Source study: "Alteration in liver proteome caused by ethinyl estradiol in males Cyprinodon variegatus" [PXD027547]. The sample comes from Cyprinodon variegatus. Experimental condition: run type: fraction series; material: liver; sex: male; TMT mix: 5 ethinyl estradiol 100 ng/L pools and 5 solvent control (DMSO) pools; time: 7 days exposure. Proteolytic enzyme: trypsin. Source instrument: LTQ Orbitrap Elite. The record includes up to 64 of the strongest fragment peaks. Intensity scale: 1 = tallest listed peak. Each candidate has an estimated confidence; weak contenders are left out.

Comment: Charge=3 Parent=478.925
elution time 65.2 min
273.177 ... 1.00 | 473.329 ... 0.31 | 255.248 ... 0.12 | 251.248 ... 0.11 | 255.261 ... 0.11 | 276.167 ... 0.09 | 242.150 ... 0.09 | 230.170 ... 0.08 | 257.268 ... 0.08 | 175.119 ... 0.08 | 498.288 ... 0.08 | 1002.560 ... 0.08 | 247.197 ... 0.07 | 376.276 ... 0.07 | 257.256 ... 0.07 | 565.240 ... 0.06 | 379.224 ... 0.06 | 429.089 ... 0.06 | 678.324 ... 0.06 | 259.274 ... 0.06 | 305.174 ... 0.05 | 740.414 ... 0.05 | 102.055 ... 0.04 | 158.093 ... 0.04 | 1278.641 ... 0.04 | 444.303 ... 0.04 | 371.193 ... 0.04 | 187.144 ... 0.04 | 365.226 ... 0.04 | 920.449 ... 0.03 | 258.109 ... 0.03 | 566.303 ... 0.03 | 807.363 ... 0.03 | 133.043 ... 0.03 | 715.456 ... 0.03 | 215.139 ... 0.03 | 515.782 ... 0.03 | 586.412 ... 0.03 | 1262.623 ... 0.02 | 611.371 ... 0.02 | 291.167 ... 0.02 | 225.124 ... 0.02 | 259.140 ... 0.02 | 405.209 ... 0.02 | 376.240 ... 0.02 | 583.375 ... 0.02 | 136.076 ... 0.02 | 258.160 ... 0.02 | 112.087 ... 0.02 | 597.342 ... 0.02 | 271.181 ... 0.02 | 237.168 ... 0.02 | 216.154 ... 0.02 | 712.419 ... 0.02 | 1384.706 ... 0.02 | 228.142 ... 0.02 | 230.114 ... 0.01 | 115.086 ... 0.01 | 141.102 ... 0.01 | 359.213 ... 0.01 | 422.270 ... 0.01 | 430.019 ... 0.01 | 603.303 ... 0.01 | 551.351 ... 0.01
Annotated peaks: y1 +R 175.119 | y2 +T 276.167 | y3 +E 405.209 | y4 +C[+57.0215] 565.240 | y5 +L 678.324 | y6 +E 807.363 | y7 +L 920.449 | b1 +[+229.1629]-E 359.213 | b2^2+ +R 258.160 | b4^2+ +LE 379.224 | b6^2+ +LC[+57.0215] 515.782 | y1-NH3 158.093 | y2-NH3 259.140 | b2-NH3 498.288 | b3-NH3 611.371 | b4-NH3 740.414 | imm(E) 102.055 | imm(R-NH3) 112.087 | imm(C(cam)) 133.043 | tag ion 230.170
Assignment: [+229.1629]-ERLELC[+57.0215]ETR
Match confidence: very high, 99%
Mods: a TMT 6/10/11-plex tag on the N-terminus and carbamidomethylation on C6
Molecular formula: C56[13C]4H104N17[15N]O20S
Share of listed intensity explained: 23%
Bonds covered: 8 of 8
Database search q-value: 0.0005
Order taken from the database: none